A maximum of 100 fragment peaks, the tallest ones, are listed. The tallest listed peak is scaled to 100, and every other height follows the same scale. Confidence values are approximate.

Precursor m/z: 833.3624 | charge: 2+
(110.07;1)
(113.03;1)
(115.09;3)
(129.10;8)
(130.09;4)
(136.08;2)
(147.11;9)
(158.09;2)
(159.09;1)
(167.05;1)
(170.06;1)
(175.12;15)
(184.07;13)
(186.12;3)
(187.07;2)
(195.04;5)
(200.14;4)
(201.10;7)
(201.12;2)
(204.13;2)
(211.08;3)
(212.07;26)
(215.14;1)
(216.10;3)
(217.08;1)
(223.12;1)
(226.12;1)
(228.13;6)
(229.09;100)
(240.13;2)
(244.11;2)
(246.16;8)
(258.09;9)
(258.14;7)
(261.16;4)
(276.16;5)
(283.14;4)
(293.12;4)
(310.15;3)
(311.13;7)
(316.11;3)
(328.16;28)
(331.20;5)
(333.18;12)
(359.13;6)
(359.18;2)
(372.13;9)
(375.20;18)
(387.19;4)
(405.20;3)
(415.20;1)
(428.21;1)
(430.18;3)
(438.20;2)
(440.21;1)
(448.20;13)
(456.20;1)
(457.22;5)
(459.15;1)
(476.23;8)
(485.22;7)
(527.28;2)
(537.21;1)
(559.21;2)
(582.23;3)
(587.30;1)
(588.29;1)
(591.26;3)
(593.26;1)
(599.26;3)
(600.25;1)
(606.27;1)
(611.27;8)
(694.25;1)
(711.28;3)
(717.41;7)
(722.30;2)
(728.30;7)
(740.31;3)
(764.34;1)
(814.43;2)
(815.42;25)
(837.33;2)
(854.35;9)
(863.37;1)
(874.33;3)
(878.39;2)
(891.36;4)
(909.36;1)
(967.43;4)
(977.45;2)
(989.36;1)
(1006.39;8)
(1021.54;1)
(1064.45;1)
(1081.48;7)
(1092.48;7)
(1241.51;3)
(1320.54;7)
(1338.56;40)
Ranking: {"NNVPC[Carbamidomethyl]NLNEYN[Deamidated]GEK": "99%"}
Mods: carbamidomethylation on C5 and deamidation on N11
Chemical formula: C68H104N20O27S
Cleavages seen: 12 of 13
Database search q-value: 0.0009
Neutral mass: 1664.710 Da
Identified fragments: 129.10 -> y1-H2O+ | 130.09 -> y1-NH3+ | 136.08 -> immonium Y | 147.11 -> y1+ | 187.07 -> GE internal | 200.14 -> NL-CO internal | 201.10 -> a2+ | 211.08 -> b2-H2O+ | 212.07 -> b2-NH3+ | 228.13 -> NL internal | 229.09 -> b2+ | 258.09 -> PC[Carbamidomethyl] internal | 258.14 -> y2-H2O+ | 276.16 -> y2+ | 310.15 -> b3-H2O+ | 311.13 -> b3-NH3+ | 328.16 -> b3+ | 333.18 -> y3+ | 372.13 -> PC[Carbamidomethyl]N internal | 448.20 -> y4+ | 485.22 -> PC[Carbamidomethyl]NL internal | 593.26 -> y5-H2O+ | 599.26 -> PC[Carbamidomethyl]NLN internal | 611.27 -> y5+ | 722.30 -> y6-H2O+ | 728.30 -> PC[Carbamidomethyl]NLNE internal | 740.31 -> y6+ | 837.33 -> y7-NH3+ | 854.35 -> y7+ | 967.43 -> y8+ | 1064.45 -> y9-NH3+ | 1081.48 -> y9+ | 1241.51 -> y10+ | 1320.54 -> y11-H2O+ | 1338.56 -> y11+

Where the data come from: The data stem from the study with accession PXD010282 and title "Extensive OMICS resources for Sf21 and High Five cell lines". The study's record names Spodoptera frugiperda and Trichoplusia ni. Sample conditions: strain: Sf21; material: cells; extract: tryptic peptides, high pH reversed-phase prefractionated; method: MaxQuant Andromeda peak list, HCD FTMS. Proteins were digested with trypsin. Fragment m/z values are singly charged equivalents where a charge could be assigned, and as recorded otherwise.